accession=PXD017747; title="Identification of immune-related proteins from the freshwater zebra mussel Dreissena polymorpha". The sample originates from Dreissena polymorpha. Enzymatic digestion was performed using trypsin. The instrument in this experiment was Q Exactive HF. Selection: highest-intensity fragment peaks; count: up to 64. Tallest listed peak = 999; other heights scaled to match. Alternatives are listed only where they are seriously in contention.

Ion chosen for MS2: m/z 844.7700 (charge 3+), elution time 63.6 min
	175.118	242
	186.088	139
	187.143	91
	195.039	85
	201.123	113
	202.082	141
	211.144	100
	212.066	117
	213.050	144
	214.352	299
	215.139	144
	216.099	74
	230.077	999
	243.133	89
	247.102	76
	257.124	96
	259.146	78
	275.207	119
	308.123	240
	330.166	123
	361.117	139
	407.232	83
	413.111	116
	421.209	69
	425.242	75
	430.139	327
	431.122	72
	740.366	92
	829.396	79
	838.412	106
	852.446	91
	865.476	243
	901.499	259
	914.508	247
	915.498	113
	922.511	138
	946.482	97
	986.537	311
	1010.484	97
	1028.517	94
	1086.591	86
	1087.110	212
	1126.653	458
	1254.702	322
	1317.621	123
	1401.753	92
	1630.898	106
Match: DNMSIEIVTFQGAPKPSEEAIKK
Match confidence: highly likely
Other candidates: none in contention
Mods: none
Chemical formula: C111H182N28O37S
Monoisotopic mass: 2531.2941 Da
Precursor mass error: -2.4 ppm
Matched intensity: 59%
Neutral mass: 2531.288 Da
Order not shown by the fragments: D1-N2, S4-I5, E6-I7, V8-Q11, G12-A13, P14-K15, P16-I21
Identified fragments:
186.088	internal QG
201.123	internal SI
202.082	a2
212.066	b2-H2O
213.050	b2-NH3
215.139	internal IE-CO
230.077	b2
243.133	internal IE
257.124	internal QGA
275.207	y2
330.166	internal SIE
361.117	b3
430.139	b4-H2O
431.122	b4-NH3
865.476	y16^2+
901.499	y8
986.537	y18^2+
1086.591	y20^2+
1126.653	y10
1254.702	y12
1317.621	b12-H2O